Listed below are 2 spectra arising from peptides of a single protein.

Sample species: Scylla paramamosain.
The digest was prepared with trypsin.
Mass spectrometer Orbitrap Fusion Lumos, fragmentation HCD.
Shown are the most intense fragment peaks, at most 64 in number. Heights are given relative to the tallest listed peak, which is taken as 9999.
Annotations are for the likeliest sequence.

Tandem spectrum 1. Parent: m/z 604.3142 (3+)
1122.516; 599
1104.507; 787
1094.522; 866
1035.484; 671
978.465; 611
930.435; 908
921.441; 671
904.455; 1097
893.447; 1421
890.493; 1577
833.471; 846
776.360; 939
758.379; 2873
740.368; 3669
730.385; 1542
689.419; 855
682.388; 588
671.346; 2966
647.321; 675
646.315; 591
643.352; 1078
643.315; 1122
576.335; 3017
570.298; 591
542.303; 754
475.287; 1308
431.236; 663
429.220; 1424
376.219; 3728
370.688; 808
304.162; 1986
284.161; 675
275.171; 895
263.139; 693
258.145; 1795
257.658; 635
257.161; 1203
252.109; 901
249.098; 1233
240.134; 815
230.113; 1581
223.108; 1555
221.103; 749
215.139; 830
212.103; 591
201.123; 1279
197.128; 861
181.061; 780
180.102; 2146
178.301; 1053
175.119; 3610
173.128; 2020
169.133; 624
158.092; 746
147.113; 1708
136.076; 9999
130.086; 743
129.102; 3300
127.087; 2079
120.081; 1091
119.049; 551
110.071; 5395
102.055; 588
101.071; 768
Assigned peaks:
101.071,imm(Q)
102.055,imm(E)
129.102,y_1-H2O+
130.086,y_1-NH3+
136.076,imm(Y)
147.113,y_1+
173.128,int(SL-CO)
180.102,y_3-NH3++
197.128,int(LT-H2O)
201.123,int(SL)
212.103,int(TQ-H2O)
215.139,int(LT)
230.113,int(TQ)
257.161,y_2-H2O+
258.145,y_2-NH3+
263.139,b_5-NH3++
275.171,y_2+
370.688,b_7-H2O++
376.219,y_3+
429.220,b_4+
475.287,y_4+
542.303,b_5+
576.335,y_5+
643.352,a_6+
671.346,b_6+
689.419,y_6+
730.385,a_7+
740.368,b_7-H2O+
758.379,b_7+
833.471,y_8+
890.493,y_9+
893.447,a_8+
921.441,b_8+
978.465,b_9+
1035.484,b_10+
1094.522,a_11+
1104.507,b_11-H2O+
1122.516,b_11+
Rank 1: TGNRLESYGGSLTVTQK (0.99)

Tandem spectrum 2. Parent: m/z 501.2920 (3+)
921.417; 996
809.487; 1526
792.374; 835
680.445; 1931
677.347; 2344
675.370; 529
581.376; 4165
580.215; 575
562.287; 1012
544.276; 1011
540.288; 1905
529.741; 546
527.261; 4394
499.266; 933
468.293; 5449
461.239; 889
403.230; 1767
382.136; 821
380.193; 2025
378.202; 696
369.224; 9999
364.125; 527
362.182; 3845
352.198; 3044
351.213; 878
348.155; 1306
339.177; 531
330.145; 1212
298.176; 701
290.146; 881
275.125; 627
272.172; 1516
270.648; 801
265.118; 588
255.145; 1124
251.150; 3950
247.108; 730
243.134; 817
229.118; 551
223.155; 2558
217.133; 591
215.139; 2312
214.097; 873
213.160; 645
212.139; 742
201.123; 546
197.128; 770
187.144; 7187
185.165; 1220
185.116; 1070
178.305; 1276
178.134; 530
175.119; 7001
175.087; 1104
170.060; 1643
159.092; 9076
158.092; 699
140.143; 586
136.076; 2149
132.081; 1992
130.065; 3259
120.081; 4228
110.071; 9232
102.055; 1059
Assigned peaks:
102.055,imm(E)
136.076,imm(Y)
158.092,y_1-NH3+
175.119,y_1+
185.116,y_3++
185.165,int(VL-CO)
187.144,a_2+
197.128,b_2-H2O+
201.123,int(EV-CO)
213.160,int(VL)
215.139,b_2+
229.118,int(EV)
243.134,int(IE)
247.108,int(YT-H2O)
255.145,y_2-NH3+
265.118,int(YT)
272.172,y_2+
351.213,y_3-H2O+
352.198,y_3-NH3+
369.224,y_3+
378.202,b_3+
461.239,b_4-H2O+
468.293,y_4+
562.287,b_5-H2O+
581.376,y_5+
675.370,b_6-H2O+
680.445,y_6+
809.487,y_7+
Rank 1: TIYTTIEVLVPPR (0.99)

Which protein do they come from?
Basement membrane-specific heparan sulfate proteoglycan core protein (O3P69_003490, A0AAW0UMJ9).